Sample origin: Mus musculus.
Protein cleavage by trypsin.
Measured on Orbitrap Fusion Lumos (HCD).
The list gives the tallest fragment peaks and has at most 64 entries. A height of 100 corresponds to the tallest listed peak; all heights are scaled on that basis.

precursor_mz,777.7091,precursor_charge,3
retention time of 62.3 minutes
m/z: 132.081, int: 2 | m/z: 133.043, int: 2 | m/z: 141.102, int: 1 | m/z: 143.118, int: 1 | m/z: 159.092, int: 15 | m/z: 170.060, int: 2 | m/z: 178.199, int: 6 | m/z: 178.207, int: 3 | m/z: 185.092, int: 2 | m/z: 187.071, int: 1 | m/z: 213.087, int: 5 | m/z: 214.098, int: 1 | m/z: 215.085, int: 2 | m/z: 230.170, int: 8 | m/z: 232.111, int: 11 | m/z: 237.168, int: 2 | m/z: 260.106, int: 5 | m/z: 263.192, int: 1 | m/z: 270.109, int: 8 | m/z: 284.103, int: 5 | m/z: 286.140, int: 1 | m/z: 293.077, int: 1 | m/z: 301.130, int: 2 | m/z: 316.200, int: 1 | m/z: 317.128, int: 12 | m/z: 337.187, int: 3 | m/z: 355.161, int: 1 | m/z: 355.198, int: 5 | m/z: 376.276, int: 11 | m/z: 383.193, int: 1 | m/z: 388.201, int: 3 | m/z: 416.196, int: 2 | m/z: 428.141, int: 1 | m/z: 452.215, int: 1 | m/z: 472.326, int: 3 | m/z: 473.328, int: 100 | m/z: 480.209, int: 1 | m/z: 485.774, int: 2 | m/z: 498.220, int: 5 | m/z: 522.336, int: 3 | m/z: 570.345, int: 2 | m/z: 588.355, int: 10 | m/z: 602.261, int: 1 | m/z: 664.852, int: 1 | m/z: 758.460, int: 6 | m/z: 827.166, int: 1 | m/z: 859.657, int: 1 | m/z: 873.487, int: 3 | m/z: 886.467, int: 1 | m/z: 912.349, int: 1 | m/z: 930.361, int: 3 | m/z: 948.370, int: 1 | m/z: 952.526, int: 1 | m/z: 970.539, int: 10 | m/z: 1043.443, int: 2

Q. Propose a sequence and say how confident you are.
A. C[Carbamidomethyl]VGVGESDGSIWNPDGIDPK[TMT6plex] - confident

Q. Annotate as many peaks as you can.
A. a1 = 133.043, W immonium = 159.092, internal PD-CO = 185.092, internal GE = 187.071, internal PD = 213.087, cleaved tag = 230.170, a2 = 232.111, y2++ = 237.168, b2 = 260.106, internal PDG = 270.109, internal VGE = 286.140, internal WN = 301.130, b3 = 317.128, y1 = 376.276, internal PDGI = 383.193, a4 = 388.201, b4 = 416.196, y2 = 473.328, y7++ = 485.774, internal PDGID = 498.220, y3-H2O = 570.345, y3 = 588.355, b6 = 602.261, y5 = 758.460, y6 = 873.487, b10-H2O = 930.361, b10 = 948.370, y7-H2O = 952.526, y7 = 970.539, b11-H2O = 1043.443